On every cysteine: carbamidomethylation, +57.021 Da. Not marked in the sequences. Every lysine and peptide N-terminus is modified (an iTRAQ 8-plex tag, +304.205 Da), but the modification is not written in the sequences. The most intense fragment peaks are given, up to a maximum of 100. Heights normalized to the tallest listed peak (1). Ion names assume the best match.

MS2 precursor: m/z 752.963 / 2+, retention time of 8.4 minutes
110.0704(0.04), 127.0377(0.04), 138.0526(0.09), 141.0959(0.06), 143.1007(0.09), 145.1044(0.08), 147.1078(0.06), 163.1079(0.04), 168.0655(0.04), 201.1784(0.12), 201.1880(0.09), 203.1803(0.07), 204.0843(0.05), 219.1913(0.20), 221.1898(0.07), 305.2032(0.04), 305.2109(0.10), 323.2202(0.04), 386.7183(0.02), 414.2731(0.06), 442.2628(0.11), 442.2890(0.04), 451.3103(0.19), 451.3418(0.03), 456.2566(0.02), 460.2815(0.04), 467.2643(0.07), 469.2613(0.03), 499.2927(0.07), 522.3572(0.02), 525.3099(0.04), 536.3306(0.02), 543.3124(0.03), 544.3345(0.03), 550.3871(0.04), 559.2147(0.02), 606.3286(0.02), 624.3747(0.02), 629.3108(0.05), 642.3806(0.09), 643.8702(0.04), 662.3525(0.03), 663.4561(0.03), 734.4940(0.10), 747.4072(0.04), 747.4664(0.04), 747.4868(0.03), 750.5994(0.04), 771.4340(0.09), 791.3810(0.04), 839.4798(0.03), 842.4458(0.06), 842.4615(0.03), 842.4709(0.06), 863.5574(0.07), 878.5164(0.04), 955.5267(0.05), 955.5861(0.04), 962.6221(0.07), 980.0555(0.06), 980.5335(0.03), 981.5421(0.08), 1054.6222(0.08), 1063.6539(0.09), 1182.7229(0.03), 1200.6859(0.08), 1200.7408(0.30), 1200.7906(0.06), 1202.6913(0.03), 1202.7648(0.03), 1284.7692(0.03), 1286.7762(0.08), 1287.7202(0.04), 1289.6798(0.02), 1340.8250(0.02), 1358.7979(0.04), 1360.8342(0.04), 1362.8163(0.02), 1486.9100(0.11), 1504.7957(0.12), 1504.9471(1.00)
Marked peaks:
110.0704  imm H
305.2109  whole tag
414.2731  a1
442.2628  b1
451.3103  y1
525.3099  b2-H2O
543.3124  b2
550.3871  y2
624.3747  b3-H2O
642.3806  b3
663.4561  y3
734.4940  y4
771.4340  b4
842.4709  b5
863.5574  y5
962.6221  y6
1054.6222  b7
1063.6539  y7
Putative peptide: HTVEAIVK
Conf.: 0.99
Share of listed intensity explained: 23%; Precursor neutral mass: 1503.911 Da; Order not shown by the fragments: none

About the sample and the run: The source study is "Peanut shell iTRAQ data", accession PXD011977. The biological source of the sample is Arachis hypogaea. Conditions of this sample: run type: fraction series; material: shell; extract: high-pH reversed-phase peptide fraction; itraq channels: mixed treatment conditions. Proteolytic enzyme: trypsin. Acquisition instrument: TripleTOF 5600.